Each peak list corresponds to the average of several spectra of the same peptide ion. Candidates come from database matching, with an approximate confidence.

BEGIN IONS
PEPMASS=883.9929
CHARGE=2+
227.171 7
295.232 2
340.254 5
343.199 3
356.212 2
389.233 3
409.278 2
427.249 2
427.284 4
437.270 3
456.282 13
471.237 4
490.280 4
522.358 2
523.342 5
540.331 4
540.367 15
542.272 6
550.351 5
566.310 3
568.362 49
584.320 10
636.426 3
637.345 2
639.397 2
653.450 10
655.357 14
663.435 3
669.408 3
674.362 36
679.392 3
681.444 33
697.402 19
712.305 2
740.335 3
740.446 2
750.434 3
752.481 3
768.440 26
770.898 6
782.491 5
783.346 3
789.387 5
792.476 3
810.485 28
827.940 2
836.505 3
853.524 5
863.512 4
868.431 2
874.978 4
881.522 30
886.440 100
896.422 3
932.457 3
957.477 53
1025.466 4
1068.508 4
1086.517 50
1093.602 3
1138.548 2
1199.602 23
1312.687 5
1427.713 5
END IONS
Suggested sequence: LLLDLLEAPDPSTLEK (99%)
Modifications: none
Chemical formula: C80H135N17O27
Monoisotopic mass: 1765.9713 Da
Intensity explained: 76%
Bonds covered: 11 of 15
Protein: Sucrose synthase 2 (SUS1, P49036)
Residues whose order the peaks leave open: P11-S12, L14-K16
Assignments:
m/z 389.233: y3
m/z 490.280: y4
m/z 674.362: y6
m/z 789.387: y7
m/z 886.440: y8
m/z 957.477: y9
m/z 1086.517: y10
m/z 1199.602: y11
m/z 1312.687: y12
m/z 1427.713: y13
m/z 770.898: y14^2
m/z 227.171: b2
m/z 340.254: b3
m/z 568.362: b5
m/z 681.444: b6
m/z 810.485: b7
m/z 881.522: b8
m/z 1093.602: b10
m/z 868.431: y8-H2O
m/z 1068.508: y10-H2O
m/z 437.270: b4-H2O
m/z 550.351: b5-H2O
m/z 663.435: b6-H2O
m/z 792.476: b7-H2O
m/z 863.512: b8-H2O
m/z 540.367: a5
m/z 653.450: a6
m/z 782.491: a7
m/z 853.524: a8
m/z 874.978: prec-H2O^2
m/z 356.212: int. LLE
m/z 427.249: int. LLEA
m/z 471.237: int. DLLE

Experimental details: Biological source: Zea mays. Fragmentation was done with CID.